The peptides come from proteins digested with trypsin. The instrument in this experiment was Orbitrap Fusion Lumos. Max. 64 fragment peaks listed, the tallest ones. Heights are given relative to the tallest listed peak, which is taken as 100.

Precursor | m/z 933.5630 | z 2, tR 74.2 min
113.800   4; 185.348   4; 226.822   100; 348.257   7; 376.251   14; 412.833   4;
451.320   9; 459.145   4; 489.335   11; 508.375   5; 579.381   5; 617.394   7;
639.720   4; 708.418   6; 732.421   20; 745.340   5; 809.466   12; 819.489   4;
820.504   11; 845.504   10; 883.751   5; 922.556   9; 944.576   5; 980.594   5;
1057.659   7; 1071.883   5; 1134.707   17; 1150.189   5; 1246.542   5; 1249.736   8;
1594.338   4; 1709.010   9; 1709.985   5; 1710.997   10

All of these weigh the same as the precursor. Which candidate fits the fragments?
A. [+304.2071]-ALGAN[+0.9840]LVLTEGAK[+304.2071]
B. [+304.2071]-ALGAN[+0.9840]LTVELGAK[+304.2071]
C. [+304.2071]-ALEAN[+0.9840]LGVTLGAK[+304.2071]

[+304.2071]-ALGAN[+0.9840]LVLTEGAK[+304.2071], listed as A.

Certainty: 0.99
Fragment matches: 451.320 -> y1 +K[+304.2071], 579.381 -> y3 +GA, 708.418 -> y4 +E, 809.466 -> y5 +T, 922.556 -> y6 +L, 1134.707 -> y8 +LV, 1249.736 -> y9 +N[+0.9840], 376.251 -> b1 +[+304.2071]-A, 489.335 -> b2 +L, 617.394 -> b4 +GA, 732.421 -> b5 +N[+0.9840], 845.504 -> b6 +L, 944.576 -> b7 +V, 1057.659 -> b8 +L, 348.257 -> a1